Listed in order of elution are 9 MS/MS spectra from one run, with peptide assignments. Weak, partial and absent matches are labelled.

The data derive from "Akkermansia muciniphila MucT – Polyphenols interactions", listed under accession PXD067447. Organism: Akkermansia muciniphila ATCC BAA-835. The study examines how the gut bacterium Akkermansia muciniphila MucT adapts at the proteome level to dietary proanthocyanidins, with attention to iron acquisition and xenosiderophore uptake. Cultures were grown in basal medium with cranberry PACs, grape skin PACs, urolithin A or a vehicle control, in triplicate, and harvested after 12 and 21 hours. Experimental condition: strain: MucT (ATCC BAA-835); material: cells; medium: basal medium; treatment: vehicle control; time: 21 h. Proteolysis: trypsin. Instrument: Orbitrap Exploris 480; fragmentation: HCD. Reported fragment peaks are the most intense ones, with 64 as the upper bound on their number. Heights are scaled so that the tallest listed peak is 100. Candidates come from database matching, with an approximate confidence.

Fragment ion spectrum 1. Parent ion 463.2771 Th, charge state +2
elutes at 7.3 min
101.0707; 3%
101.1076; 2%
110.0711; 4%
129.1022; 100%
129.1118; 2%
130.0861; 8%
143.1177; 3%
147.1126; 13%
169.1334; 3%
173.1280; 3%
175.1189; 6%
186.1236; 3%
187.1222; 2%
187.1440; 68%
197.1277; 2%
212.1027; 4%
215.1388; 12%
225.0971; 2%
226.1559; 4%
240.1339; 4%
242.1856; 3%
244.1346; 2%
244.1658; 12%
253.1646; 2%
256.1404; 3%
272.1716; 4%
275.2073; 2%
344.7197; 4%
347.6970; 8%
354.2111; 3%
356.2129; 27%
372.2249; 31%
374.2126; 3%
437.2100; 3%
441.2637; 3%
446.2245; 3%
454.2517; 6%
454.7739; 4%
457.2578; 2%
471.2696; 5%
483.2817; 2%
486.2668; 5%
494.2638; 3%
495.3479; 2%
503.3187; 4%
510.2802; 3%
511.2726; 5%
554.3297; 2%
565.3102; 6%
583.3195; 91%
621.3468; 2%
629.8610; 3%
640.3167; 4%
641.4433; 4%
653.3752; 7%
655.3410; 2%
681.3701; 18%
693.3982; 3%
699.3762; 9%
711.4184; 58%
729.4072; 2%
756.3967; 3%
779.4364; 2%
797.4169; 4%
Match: TIKPNPGAK
Estimated confidence: 0.99
Modified residues: none; Elemental formula: C41H72N12O12; Bonds covered: 5 of 8; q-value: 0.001; Species: Akkermansia muciniphila; Neutral mass: 924.540 Da; Termini: one end was not made by the enzyme
Fragment assignments: 147.1126 [y(1)+] | 372.2249 [y(4)+] | 486.2668 [y(5)+] | 583.3195 [y(6)+] | 711.4184 [y(7)+] | 356.2129 [y(7)++] | 215.1388 [b(2)+] | 554.3297 [b(5)+] | 779.4364 [b(8)+] | 129.1022 [y(1)-H2O+] | 130.0861 [y(1)-NH3+] | 354.2111 [y(4)-H2O+] | 347.6970 [y(7)-NH3++] | 197.1277 [b(2)-H2O+] | 187.1440 [a(2)+] | 212.1027 [internal PN] | 226.1559 [internal KP] | 242.1856 [internal IK] | 101.1076 [Imm-K]

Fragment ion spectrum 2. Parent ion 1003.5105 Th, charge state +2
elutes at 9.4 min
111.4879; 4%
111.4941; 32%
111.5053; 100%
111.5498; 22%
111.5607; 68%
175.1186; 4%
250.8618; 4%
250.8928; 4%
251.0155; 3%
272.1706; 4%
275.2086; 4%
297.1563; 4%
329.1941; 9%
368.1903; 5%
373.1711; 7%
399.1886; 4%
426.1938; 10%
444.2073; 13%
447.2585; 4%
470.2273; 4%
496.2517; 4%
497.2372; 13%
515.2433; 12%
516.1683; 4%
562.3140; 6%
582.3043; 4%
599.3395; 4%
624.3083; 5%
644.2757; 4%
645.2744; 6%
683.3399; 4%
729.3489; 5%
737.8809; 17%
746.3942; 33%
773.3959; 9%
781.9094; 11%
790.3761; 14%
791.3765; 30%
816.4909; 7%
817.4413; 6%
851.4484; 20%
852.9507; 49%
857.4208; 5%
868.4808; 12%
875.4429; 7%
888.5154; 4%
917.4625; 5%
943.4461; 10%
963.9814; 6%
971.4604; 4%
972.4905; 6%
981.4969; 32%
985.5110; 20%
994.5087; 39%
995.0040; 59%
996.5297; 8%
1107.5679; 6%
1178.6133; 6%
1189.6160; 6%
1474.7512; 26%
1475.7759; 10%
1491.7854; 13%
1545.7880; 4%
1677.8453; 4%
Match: ATEAAAPAQAQQPATGGRGPR
Estimated confidence: 0.99
Modified residues: none; Elemental formula: C82H136N30O29; Bonds covered: 12 of 20; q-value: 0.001; Species: Akkermansia muciniphila; Neutral mass: 2005.006 Da; Termini: one end was not made by the enzyme
Fragment assignments: 175.1186 [y(1)+] | 272.1706 [y(2)+] | 329.1941 [y(3)+] | 599.3395 [y(6)+] | 868.4808 [y(9)+] | 996.5297 [y(10)+] | 1491.7854 [y(15)+] | 746.3942 [y(15)++] | 781.9094 [y(16)++] | 817.4413 [y(17)++] | 852.9507 [y(18)++] | 917.4625 [y(19)++] | 373.1711 [b(4)+] | 444.2073 [b(5)+] | 515.2433 [b(6)+] | 683.3399 [b(8)+] | 1677.8453 [b(18)+] | 582.3043 [y(6)-NH3+] | 851.4484 [y(9)-NH3+] | 1107.5679 [y(11)-NH3+] | 1178.6133 [y(12)-NH3+] | 1474.7512 [y(15)-NH3+] | 737.8809 [y(15)-NH3++] | 1545.7880 [y(16)-NH3+] | 773.3959 [y(16)-NH3++] | 426.1938 [b(5)-H2O+] | 497.2372 [b(6)-H2O+] | 994.5087 [precursor-H2O++] | 995.0040 [precursor-NH3++] | 297.1563 [internal PAQ] | 496.2517 [internal PAQAQ] | 624.3083 [internal PAQAQQ]

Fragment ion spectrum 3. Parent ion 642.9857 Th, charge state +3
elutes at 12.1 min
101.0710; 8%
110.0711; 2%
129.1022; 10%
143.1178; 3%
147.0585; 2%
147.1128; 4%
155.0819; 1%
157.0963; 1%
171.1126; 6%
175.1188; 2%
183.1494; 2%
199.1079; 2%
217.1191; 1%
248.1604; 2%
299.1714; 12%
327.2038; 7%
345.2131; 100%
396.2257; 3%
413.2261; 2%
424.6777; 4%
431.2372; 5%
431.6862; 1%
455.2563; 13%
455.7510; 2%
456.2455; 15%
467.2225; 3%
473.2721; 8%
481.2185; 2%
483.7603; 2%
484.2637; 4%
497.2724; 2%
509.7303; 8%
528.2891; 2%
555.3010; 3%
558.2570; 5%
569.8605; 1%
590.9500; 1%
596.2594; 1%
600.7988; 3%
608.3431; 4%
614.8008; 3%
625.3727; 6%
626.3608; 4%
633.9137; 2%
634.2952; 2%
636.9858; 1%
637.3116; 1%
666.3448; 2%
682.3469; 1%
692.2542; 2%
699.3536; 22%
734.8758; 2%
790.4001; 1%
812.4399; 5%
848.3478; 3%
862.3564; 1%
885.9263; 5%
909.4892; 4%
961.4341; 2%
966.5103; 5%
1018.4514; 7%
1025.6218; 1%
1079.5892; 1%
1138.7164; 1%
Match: GVC[+71.0371]QHHDLGPLGSAAHTR
Estimated confidence: 0.75
Neutral mass: 1925.935 Da
Fragment assignments: 175.1188 [y(1)+] | 413.2261 [y(3)+] | 484.2637 [y(4)+] | 555.3010 [y(5)+] | 699.3536 [y(7)+] | 812.4399 [y(8)+] | 909.4892 [y(9)+] | 966.5103 [y(10)+] | 483.7603 [y(10)++] | 1079.5892 [y(11)+] | 666.3448 [y(13)++] | 734.8758 [y(14)++] | 885.9263 [y(16)++] | 590.9500 [y(16)+++] | 157.0963 [b(2)+] | 596.2594 [b(5)+] | 848.3478 [b(7)+] | 424.6777 [b(7)++] | 961.4341 [b(8)+] | 481.2185 [b(8)++] | 1018.4514 [b(9)+] | 509.7303 [b(9)++] | 558.2570 [b(10)++] | 614.8008 [b(11)++] | 790.4001 [y(15)-NH3++] | 129.1022 [a(2)+] | 636.9858 [precursor-H2O+++] | 637.3116 [precursor-NH3+++] | 497.2724 [internal PLGSAA] | 101.0710 [Imm-Q] | 110.0711 [Imm-H]

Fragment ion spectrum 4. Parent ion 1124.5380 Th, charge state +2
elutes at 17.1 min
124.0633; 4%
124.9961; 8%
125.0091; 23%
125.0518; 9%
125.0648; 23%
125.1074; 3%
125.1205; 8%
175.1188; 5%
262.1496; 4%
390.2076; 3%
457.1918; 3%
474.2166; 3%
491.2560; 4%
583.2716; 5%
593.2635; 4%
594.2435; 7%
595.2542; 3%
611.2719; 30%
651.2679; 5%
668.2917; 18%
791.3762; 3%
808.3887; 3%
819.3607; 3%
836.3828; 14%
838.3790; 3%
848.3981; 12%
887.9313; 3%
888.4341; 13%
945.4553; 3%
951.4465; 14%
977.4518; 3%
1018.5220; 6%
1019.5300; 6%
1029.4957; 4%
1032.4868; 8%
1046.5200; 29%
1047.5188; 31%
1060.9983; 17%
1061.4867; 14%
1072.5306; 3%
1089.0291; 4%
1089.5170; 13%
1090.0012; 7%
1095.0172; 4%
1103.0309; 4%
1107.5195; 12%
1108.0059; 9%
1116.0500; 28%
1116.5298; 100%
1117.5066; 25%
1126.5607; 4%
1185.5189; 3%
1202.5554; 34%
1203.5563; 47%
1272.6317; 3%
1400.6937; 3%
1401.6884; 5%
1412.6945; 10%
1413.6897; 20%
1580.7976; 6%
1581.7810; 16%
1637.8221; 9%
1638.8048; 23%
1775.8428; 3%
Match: KGC[+71.0371]NHGPAPIPQEGNWTQSR
Estimated confidence: 0.65
Neutral mass: 2247.061 Da
Fragment assignments: 175.1188 [y(1)+] | 262.1496 [y(2)+] | 390.2076 [y(3)+] | 491.2560 [y(4)+] | 791.3762 [y(6)+] | 848.3981 [y(7)+] | 977.4518 [y(8)+] | 1202.5554 [y(10)+] | 1412.6945 [y(12)+] | 1580.7976 [y(14)+] | 1637.8221 [y(15)+] | 887.9313 [y(16)++] | 474.2166 [b(4)+] | 611.2719 [b(5)+] | 668.2917 [b(6)+] | 836.3828 [b(8)+] | 1046.5200 [b(10)+] | 1400.6937 [b(13)+] | 1185.5189 [y(10)-NH3+] | 457.1918 [b(4)-NH3+] | 593.2635 [b(5)-H2O+] | 594.2435 [b(5)-NH3+] | 651.2679 [b(6)-NH3+] | 819.3607 [b(8)-NH3+] | 1029.4957 [b(10)-NH3+] | 1126.5607 [b(11)-NH3+] | 808.3887 [a(8)+] | 1018.5220 [a(10)+] | 1019.5300 [a(10)+ isotope] | 1047.5188 [b(10)+ isotope] | 1203.5563 [y(10)+ isotope]

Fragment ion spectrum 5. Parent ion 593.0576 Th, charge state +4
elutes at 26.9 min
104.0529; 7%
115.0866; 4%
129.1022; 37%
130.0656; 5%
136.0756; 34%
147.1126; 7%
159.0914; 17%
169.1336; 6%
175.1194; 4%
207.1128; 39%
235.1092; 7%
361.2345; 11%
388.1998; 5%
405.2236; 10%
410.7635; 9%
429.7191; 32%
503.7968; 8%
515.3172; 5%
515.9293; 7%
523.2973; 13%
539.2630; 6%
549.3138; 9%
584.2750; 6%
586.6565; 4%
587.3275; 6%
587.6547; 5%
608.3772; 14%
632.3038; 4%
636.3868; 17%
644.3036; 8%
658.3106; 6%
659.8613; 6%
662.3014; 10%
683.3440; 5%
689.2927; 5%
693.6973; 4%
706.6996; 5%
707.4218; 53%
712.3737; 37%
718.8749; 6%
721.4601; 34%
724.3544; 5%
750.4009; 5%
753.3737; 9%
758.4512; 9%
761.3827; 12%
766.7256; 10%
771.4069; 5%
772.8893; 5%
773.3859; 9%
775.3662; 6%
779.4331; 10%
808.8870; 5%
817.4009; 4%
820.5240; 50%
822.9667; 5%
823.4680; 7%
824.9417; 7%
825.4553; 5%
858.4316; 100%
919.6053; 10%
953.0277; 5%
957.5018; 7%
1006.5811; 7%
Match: AYGC[+71.0371]DDKVKPSQWLAIYRGK
Estimated confidence: 0.35
Neutral mass: 2368.201 Da
Fragment assignments: 147.1126 [y(1)+] | 523.2973 [y(4)+] | 636.3868 [y(5)+] | 707.4218 [y(6)+] | 410.7635 [y(7)++] | 1006.5811 [y(8)+] | 503.7968 [y(8)++] | 659.8613 [y(11)++] | 712.3737 [y(18)+++] | 766.7256 [y(19)+++] | 235.1092 [b(2)+] | 775.3662 [b(13)++] | 129.1022 [y(1)-H2O+] | 207.1128 [a(2)+] | 136.0756 [Imm-Y] | 159.0914 [Imm-W]

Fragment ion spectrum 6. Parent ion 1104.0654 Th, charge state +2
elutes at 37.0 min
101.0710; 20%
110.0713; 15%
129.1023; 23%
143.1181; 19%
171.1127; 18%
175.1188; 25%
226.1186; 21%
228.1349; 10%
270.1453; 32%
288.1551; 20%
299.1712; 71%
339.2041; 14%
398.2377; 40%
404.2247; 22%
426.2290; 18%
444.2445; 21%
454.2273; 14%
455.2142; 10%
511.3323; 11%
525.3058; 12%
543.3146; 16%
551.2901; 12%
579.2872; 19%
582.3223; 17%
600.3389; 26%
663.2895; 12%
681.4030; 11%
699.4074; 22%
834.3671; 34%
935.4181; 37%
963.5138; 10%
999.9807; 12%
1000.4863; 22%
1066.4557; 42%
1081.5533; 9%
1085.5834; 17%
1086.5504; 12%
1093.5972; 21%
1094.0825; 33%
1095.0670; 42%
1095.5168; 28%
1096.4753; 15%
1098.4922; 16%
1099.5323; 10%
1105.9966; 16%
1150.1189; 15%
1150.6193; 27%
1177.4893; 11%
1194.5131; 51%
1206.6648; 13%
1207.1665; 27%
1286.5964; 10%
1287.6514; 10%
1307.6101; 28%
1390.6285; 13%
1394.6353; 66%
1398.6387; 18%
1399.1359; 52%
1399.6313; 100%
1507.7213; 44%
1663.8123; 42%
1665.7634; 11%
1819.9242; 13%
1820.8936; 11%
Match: SSLVGVGVLSLQMTGNGSDSAAR at M+1
Estimated confidence: 0.99
Modified residues: none; Elemental formula: C90H156N28O34S; Bonds covered: 14 of 22; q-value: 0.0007; Species: Akkermansia muciniphila; Neutral mass: 2206.116 Da (M+1 peak)
Fragment assignments: 175.1188 [y(1)+] | 404.2247 [y(4)+] | 834.3671 [y(9)+] | 935.4181 [y(10)+] | 1066.4557 [y(11)+] | 1194.5131 [y(12)+] | 1307.6101 [y(13)+] | 1394.6353 [y(14)+] | 1507.7213 [y(15)+] | 1663.8123 [y(17)+] | 1819.9242 [y(19)+] | 288.1551 [b(3)+] | 444.2445 [b(5)+] | 543.3146 [b(6)+] | 600.3389 [b(7)+] | 699.4074 [b(8)+] | 1177.4893 [y(12)-NH3+] | 270.1453 [b(3)-H2O+] | 426.2290 [b(5)-H2O+] | 525.3058 [b(6)-H2O+] | 582.3223 [b(7)-H2O+] | 681.4030 [b(8)-H2O+] | 101.0710 [Imm-Q]

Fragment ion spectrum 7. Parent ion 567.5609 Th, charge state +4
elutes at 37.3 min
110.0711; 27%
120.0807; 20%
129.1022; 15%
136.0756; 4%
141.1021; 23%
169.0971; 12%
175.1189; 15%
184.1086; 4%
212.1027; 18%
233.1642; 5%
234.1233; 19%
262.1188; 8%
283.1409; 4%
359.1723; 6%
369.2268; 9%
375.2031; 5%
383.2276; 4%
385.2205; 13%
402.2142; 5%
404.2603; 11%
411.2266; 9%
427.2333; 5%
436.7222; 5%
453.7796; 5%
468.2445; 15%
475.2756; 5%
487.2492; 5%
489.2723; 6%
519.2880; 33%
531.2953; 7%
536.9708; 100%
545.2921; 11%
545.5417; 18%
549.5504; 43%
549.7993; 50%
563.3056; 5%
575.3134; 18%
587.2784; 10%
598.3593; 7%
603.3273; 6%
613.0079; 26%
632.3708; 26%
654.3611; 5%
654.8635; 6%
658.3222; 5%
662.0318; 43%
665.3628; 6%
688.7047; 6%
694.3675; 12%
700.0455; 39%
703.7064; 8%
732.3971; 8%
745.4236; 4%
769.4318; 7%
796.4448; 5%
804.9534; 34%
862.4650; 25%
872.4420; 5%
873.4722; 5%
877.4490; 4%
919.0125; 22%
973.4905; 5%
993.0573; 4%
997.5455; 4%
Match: APNFLDPVRGLLTCHIDTKR at M+1
Estimated confidence: 0.99
Modified residues: none; Elemental formula: C100H164N30O28S; Bonds covered: 13 of 19; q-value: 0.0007; Species: Akkermansia muciniphila; Neutral mass: 2266.214 Da (M+1 peak)
Fragment assignments: 175.1189 [y(1)+] | 404.2603 [y(3)+] | 519.2880 [y(4)+] | 632.3708 [y(5)+] | 769.4318 [y(6)+] | 385.2205 [y(6)++] | 872.4420 [y(7)+] | 436.7222 [y(7)++] | 973.4905 [y(8)+] | 487.2492 [y(8)++] | 804.9534 [y(14)++] | 536.9708 [y(14)+++] | 862.4650 [y(15)++] | 575.3134 [y(15)+++] | 919.0125 [y(16)++] | 613.0079 [y(16)+++] | 662.0318 [y(17)+++] | 700.0455 [y(18)+++] | 732.3971 [y(19)+++] | 549.5504 [y(19)++++] | 169.0971 [b(2)+] | 283.1409 [b(3)+] | 658.3222 [b(6)+] | 796.4448 [y(14)-NH3++] | 141.1021 [a(2)+] | 184.1086 [internal PN-CO] | 212.1027 [internal PN] | 234.1233 [internal NF-CO] | 262.1188 [internal NF] | 359.1723 [internal PNF] | 375.2031 [internal NFL] | 587.2784 [internal PNFLD] | 110.0711 [Imm-H] | 120.0807 [Imm-F] | 549.7993 [y(19)++++ isotope]

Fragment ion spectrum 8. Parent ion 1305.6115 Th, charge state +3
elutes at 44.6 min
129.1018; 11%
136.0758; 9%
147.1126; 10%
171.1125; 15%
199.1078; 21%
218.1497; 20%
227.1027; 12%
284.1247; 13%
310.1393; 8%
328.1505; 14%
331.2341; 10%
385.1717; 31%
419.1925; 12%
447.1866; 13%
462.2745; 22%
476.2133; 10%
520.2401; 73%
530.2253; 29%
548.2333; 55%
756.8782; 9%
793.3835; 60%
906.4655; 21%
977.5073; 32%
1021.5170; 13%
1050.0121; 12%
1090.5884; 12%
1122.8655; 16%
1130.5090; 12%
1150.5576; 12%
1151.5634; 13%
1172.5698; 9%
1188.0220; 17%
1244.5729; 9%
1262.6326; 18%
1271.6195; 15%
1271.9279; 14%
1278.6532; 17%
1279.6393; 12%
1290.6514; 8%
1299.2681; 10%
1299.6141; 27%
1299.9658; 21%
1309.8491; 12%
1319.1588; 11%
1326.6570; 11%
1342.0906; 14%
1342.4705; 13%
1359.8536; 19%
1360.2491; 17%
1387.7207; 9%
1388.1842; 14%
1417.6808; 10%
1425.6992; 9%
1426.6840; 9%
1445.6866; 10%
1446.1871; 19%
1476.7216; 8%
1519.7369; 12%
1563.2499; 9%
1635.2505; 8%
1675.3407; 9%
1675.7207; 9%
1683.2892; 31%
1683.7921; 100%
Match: TPEGYPSGSFGPTTAGRMDSYVDLFQENGGSMIMIAK at M+3
Estimated confidence: 0.60
Alternative assignments: TPEGYPSGSFGPTTAGRMDSYVDLFQ[+0.9840]ENGGSMIMIAK at M+2, 0.25
Species: Akkermansia muciniphila; Neutral mass: 3913.813 Da (M+3 peak)
Fragment assignments (top candidate): 147.1126 [y(1)+] | 218.1497 [y(2)+] | 331.2341 [y(3)+] | 462.2745 [y(4)+] | 1021.5170 [y(10)+] | 1150.5576 [y(11)+] | 1425.6992 [y(13)+] | 199.1078 [b(2)+] | 328.1505 [b(3)+] | 385.1717 [b(4)+] | 548.2333 [b(5)+] | 129.1018 [y(1)-H2O+] | 310.1393 [b(3)-H2O+] | 530.2253 [b(5)-H2O+] | 171.1125 [a(2)+] | 520.2401 [a(5)+] | 284.1247 [internal PEG] | 447.1866 [internal PEGY] | 476.2133 [internal PSGSF] | 136.0758 [Imm-Y] | 1151.5634 [y(11)+ isotope]

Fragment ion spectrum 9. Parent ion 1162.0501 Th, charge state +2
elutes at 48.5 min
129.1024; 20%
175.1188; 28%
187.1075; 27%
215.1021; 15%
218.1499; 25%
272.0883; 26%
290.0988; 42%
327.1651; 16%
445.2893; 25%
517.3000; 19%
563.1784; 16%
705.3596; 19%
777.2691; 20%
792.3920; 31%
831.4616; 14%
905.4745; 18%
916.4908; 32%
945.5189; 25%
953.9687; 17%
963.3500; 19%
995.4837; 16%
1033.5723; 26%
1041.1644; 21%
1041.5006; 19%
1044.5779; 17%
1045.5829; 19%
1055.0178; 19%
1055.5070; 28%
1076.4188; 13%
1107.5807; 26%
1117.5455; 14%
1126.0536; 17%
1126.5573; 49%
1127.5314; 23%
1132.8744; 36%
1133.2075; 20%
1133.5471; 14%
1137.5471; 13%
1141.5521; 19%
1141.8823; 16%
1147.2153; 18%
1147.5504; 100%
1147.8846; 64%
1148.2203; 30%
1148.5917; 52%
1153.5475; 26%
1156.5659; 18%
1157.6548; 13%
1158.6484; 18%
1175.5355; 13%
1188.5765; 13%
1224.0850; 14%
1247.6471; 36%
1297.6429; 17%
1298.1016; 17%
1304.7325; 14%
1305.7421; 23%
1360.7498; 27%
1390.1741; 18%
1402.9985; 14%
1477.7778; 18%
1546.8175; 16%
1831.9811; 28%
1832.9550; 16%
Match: DVSDC[+71.0371]ADWLVDKLSGMGLEAK
Estimated confidence: 0.70
Neutral mass: 2322.086 Da
Fragment assignments: 218.1499 [y(2)+] | 517.3000 [y(5)+] | 705.3596 [y(7)+] | 792.3920 [y(8)+] | 905.4745 [y(9)+] | 1033.5723 [y(10)+] | 1148.5917 [y(11)+] | 1247.6471 [y(12)+] | 1360.7498 [y(13)+] | 1546.8175 [y(14)+] | 953.9687 [y(17)++] | 1055.0178 [y(19)++] | 215.1021 [b(2)+] | 777.2691 [b(7)+] | 963.3500 [b(8)+] | 1076.4188 [b(9)+] | 129.1024 [y(1)-H2O+] | 187.1075 [a(2)+] | 1153.5475 [precursor-NH3++]